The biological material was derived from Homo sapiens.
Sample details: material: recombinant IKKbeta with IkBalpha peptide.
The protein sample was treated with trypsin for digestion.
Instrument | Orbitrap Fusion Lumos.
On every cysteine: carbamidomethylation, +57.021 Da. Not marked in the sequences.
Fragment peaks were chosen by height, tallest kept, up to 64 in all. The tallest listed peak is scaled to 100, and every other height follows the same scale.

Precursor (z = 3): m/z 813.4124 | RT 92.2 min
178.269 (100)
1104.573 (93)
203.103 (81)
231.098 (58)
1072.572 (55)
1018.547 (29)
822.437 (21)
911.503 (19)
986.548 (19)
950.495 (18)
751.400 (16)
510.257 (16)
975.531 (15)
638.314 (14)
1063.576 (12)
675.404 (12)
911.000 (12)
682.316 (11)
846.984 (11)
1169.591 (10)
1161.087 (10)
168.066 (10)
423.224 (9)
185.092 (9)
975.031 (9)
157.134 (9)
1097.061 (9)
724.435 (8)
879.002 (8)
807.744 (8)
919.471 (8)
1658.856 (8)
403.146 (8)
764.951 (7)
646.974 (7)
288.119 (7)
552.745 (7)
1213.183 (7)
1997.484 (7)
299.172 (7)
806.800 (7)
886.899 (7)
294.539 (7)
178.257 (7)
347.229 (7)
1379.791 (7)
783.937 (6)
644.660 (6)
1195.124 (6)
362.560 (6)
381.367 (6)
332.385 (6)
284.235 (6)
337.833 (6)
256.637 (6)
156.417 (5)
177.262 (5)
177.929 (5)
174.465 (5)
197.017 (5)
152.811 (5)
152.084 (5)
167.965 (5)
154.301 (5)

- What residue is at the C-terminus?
  Lysine (K).

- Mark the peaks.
  * 423.224 = y3 +FEK
* 510.257 = y4 +S
* 638.314 = y5 +Q
* 751.400 = y6 +I
* 822.437 = y7 +A
* 950.495 = y8 +Q
* 1063.576 = y9 +L
* 911.000 = y15^2
* 975.031 = y16^2 +Q
* 1018.547 = y17^2 +S
* 1104.573 = y19^2 +GD
* 231.098 = b2 +TE
* 288.119 = b3 +G
* 403.146 = b4 +D
* 879.002 = y15-CH4SO^2
* 986.548 = y17-CH4SO^2
* 1072.572 = y19-CH4SO^2
* 203.103 = a2
* 807.744 = parent-NH3^3
* 911.503 = y15^2 13C
* 975.531 = y16^2 13C

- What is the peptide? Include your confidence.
  TEGDSQEM[Oxidation]VRLLLQAIQSFEK
Match confidence: confident, 99%
Other contenders: n/a

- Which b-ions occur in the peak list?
  b2, b3 and b4.

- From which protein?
  Inhibitor of nuclear factor kappa-B kinase subunit beta (IKBKB, O14920), residues 583 to 603.

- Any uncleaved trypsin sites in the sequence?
  Yes; the enzyme missed 1, after R10.